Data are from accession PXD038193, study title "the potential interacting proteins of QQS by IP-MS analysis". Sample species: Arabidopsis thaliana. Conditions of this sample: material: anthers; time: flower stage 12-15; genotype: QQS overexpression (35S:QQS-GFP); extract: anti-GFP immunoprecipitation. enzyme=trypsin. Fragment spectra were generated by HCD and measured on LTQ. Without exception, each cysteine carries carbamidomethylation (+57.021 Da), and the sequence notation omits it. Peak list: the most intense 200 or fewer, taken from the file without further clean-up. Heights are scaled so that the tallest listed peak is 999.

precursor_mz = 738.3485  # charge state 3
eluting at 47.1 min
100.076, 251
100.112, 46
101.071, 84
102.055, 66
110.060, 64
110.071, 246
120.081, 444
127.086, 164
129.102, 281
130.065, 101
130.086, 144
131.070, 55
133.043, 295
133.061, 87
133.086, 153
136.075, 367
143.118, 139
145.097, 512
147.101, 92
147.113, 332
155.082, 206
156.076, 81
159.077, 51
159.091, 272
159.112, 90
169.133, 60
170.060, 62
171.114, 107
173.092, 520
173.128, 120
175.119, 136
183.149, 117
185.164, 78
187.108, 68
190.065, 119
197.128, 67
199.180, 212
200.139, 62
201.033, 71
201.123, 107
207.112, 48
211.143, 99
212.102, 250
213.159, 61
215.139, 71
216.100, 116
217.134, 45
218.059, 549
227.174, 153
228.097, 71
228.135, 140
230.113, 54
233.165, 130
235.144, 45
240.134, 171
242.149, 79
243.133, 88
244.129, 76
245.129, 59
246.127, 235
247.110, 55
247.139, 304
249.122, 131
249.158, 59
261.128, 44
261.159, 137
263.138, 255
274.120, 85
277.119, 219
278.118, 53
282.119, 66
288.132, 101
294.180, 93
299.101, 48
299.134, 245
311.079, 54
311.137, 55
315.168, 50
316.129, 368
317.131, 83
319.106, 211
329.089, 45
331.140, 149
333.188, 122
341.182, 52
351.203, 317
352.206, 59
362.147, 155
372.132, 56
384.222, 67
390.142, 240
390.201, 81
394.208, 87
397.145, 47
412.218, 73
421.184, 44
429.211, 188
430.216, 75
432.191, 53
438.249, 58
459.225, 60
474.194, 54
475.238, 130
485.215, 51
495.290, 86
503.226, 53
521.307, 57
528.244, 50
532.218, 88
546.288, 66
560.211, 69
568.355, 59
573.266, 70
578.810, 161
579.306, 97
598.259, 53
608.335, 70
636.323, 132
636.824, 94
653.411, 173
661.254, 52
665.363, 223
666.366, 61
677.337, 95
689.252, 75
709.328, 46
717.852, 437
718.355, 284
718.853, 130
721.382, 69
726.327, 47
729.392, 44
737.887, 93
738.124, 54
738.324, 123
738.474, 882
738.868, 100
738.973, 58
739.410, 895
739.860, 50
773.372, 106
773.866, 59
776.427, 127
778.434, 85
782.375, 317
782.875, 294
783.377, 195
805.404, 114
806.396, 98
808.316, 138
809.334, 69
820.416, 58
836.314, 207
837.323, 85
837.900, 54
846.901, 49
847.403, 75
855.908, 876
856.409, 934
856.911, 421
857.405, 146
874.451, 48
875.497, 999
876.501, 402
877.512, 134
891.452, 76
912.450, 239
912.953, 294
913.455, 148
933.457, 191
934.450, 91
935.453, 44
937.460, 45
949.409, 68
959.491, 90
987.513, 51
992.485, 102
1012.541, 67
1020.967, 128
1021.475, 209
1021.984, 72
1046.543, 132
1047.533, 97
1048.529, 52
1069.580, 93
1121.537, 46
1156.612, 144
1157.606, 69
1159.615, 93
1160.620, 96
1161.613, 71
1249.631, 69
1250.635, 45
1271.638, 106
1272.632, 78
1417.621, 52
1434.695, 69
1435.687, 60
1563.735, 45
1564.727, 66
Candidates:
1) ATGCIFEYDSGHPLGSGIGFK (0.99)
Modifications: only the fixed ones
Precursor error: -1.0 ppm
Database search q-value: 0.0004
Residues the ladder does not order: A1-T2, G11-H12, P13-L14, G17-I18
Ions assigned: {"147.113": "y1", "294.180": "y2", "351.203": "y3", "521.307": "y5", "261.159": "y5++", "608.335": "y6", "665.363": "y7", "333.188": "y7++", "875.497": "y9", "438.249": "y9++", "1069.580": "y11", "1156.612": "y12", "578.810": "y12++", "1271.638": "y13", "636.323": "y13++", "1434.695": "y14", "717.852": "y14++", "1563.735": "y15", "782.375": "y15++", "855.908": "y16++", "912.450": "y17++", "1020.967": "y19++", "173.092": "b2", "230.113": "b3", "390.142": "b4", "503.226": "b5", "129.102": "y1-H2O", "130.086": "y1-NH3", "773.372": "y15-H2O++", "846.901": "y16-H2O++", "847.403": "y16-NH3++", "155.082": "b2-H2O", "212.102": "b3-H2O", "372.132": "b4-H2O", "485.215": "b5-H2O", "145.097": "a2", "362.147": "a4", "143.118": "LG-CO internal", "159.077": "TG internal", "171.114": "LG internal", "183.149": "PL-CO internal", "190.065": "GC-CO internal", "211.143": "PL internal", "218.059": "GC internal", "228.135": "GIG internal", "246.127": "CI-CO internal", "249.122": "FE-CO internal", "274.120": "CI internal", "277.119": "FE internal", "282.119": "SGH internal", "315.168": "LGSG internal", "319.106": "TGC internal", "390.201": "IFE internal", "397.145": "DSGH internal", "412.218": "PLGSG internal", "432.191": "TGCI internal", "102.055": "imm E", "110.071": "imm H", "120.081": "imm F", "133.043": "imm C(cam)", "136.075": "imm Y", "352.206": "y3 isotope", "579.306": "y12++ isotope", "636.824": "y13++ isotope", "666.366": "y7 isotope", "718.355": "y14++ isotope", "718.853": "y14++ 2nd isotope", "782.875": "y15++ isotope", "783.377": "y15++ 2nd isotope", "856.409": "y16++ isotope", "856.911": "y16++ 2nd isotope", "857.405": "y16++ 3rd isotope", "876.501": "y9 isotope", "877.512": "y9 2nd isotope", "912.953": "y17++ isotope", "913.455": "y17++ 2nd isotope", "1021.475": "y19++ isotope", "1021.984": "y19++ 2nd isotope", "1157.606": "y12 isotope", "1272.632": "y13 isotope", "1435.687": "y14 isotope", "1564.727": "y15 isotope"}